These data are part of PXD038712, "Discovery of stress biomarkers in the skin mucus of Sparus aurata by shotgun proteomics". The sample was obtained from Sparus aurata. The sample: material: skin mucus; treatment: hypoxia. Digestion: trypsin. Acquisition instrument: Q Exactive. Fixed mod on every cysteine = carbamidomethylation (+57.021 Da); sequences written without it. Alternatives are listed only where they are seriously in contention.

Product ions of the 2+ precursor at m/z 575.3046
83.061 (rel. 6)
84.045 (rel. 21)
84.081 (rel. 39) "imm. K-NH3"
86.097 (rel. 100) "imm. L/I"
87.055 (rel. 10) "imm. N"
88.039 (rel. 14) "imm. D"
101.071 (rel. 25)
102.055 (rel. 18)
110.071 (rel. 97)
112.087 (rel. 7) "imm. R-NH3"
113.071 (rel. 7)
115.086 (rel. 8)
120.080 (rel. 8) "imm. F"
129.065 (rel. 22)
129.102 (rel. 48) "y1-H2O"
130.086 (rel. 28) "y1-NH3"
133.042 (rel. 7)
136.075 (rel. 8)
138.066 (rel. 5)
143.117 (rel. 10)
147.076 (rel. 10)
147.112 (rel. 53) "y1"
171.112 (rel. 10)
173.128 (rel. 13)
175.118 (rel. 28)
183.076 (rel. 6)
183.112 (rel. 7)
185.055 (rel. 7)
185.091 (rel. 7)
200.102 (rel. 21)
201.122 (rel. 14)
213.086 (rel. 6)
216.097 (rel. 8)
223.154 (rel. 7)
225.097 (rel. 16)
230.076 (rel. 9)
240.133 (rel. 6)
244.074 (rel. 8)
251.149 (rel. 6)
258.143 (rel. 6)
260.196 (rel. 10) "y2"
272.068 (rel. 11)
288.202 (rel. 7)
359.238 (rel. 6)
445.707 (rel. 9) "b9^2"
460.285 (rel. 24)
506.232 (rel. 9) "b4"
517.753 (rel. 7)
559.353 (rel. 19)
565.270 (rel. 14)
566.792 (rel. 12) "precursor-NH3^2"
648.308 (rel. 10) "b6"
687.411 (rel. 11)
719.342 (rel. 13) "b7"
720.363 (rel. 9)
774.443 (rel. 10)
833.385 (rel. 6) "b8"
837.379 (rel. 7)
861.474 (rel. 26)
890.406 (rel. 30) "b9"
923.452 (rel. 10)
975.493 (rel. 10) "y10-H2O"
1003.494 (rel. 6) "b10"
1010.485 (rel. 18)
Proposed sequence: RFSDAAANGIK
Conf.: 99%
Competing matches: nothing close
Modified residues: none
Chemical formula: C49H80N16O16
Intensity explained: 41%
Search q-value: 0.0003
Organism: Sparus aurata
Precursor neutral mass: 1148.595 Da
Probable second peptide in the scan: ECSSQVTALR (2+, m/z 575.78): 175.118: y1 | 288.202: y2 | 359.238: y3 | 460.285: y4 | 559.353: y5 | 687.411: y6 | 774.443: y7 | 861.474: y8